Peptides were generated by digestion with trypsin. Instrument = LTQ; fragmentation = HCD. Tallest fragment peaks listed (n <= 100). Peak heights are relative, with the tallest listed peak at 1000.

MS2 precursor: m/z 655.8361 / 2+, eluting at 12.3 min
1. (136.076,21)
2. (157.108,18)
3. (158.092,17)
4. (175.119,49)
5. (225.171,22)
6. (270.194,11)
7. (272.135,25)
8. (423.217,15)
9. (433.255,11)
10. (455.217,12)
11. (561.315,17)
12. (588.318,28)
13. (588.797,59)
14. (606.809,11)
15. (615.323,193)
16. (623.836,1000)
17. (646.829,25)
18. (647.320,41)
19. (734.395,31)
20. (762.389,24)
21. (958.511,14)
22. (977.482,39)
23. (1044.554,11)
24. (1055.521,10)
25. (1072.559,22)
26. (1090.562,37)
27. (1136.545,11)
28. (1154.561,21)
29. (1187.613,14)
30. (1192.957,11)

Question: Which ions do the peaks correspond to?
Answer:
175.12	y1 +R
1154.56	y9
270.19	b2 +RI
433.26	b3 +Y
561.32	b4 +Q
762.39	b6 +SN
455.22	b7(2+) +M(ox)
1136.55	b9 +LN
157.11	y1-H2O
158.09	y1-NH3
272.14	y2-NH3
977.48	y8-CH4SO
1090.56	y9-CH4SO
958.51	b8-CH4SO
1072.56	b9-CH4SO
734.40	a6
623.84	precursor-CH4SO(2+)
646.83	precursor-H2O(2+)
647.32	precursor-NH3(2+)
136.08	imm(Y)

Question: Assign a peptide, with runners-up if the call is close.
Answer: RIYQSNM(ox)LNR (confidence 99%)

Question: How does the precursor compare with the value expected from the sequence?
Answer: Compared with the calculated m/z (655.8353), the error amounts to +1.2 ppm.

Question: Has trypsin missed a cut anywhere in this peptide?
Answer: Yes, 1: after R1.